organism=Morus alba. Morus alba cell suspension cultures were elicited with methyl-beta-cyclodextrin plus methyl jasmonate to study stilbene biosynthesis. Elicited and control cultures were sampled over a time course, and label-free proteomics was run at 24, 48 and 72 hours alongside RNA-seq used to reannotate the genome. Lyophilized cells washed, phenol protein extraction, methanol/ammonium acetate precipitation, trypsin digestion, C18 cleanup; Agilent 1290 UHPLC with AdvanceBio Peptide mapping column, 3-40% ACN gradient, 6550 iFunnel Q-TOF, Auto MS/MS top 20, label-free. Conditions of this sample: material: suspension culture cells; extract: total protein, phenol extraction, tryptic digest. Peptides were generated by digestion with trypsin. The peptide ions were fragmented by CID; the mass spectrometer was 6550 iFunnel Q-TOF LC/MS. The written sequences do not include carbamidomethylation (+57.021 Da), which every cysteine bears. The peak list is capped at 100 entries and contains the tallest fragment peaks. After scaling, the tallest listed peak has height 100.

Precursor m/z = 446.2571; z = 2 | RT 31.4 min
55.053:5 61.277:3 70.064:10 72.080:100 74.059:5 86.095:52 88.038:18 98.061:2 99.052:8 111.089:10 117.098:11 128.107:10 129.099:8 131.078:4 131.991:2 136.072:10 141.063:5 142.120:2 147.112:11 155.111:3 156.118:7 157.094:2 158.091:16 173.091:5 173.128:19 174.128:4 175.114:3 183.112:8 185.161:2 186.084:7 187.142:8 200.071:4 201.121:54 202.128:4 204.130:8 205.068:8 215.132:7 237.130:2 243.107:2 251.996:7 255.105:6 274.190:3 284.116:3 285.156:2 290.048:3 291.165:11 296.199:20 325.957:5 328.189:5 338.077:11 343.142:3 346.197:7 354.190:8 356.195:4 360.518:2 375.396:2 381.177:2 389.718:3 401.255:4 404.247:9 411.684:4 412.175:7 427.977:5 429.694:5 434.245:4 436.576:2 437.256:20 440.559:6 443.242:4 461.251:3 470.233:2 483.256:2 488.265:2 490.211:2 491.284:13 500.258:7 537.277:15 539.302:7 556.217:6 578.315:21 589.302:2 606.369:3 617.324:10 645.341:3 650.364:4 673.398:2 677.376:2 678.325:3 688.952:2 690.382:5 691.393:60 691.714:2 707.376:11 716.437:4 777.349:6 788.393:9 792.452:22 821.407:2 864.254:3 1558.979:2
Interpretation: VTISSLSGK (90%)
PTMs: none; Precursor error: -8.6 ppm; Share of listed intensity explained: 51%; From protein: protein-disulfide reductase (L484_027762, W9S1Q2); Residues: 33-41; Order not fixed by the main ion series: none
Labelled peaks: 72.08 [imm(V)], 74.06 [imm(T)], 86.10 [imm(L/I)], 147.11 [y1], 173.13 [a2], 183.11 [b2-H2O], 201.12 [b2], 204.13 [y2], 291.17 [y3], 296.20 [b3-H2O], 346.20 [y7++], 404.25 [y4], 437.26 [precursor-H2O++], 488.27 [b5], 491.28 [y5], 578.32 [y6], 673.40 [y7-H2O], 691.39 [y7], 792.45 [y8]